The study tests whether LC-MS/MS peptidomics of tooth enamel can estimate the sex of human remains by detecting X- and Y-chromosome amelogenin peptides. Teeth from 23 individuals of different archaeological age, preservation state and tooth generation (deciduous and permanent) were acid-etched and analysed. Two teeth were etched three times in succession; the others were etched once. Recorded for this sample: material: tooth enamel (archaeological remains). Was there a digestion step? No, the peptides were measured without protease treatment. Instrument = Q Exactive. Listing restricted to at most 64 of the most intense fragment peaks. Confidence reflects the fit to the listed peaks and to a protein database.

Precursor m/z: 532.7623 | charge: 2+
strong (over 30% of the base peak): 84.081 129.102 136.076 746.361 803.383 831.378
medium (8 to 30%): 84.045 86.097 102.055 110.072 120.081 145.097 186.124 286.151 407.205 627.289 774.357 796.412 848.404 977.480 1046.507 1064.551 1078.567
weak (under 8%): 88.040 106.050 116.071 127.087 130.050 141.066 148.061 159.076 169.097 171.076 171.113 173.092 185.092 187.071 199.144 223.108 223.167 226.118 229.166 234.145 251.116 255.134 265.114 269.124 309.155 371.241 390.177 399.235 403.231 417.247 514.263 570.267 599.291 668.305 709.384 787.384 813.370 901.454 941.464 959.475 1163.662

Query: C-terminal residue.
Serine (S)

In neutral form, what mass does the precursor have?
That works out to 1063.510 Da: (m/z − 1.00728) × 2.

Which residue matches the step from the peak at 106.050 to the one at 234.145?
The step is 128.095; lysine (K) has residue mass 128.095 and matches it.

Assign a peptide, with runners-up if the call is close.
YSRYGFGKS
ID confidence: 99%

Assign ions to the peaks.
* 84.081 = K-NH3 immonium
* 88.040 = y1-H2O
* 106.050 = y1
* 120.081 = F immonium
* 136.076 = Y immonium
* 223.108 = a2
* 234.145 = y2
* 390.177 = b3-NH3
* 407.205 = b3
* 570.267 = b4
* 599.291 = a5
* 627.289 = b5
* 746.361 = a6
* 774.357 = b6
* 796.412 = y7-H2O
* 803.383 = a7
* 813.370 = b7-H2O
* 831.378 = b7
* 901.454 = y8
* 941.464 = b8-H2O
* 959.475 = b8

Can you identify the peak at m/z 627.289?
Ion: b5. m/z: 627.289. Corresponds to the first 5 residues (YSRYG), charge 1+.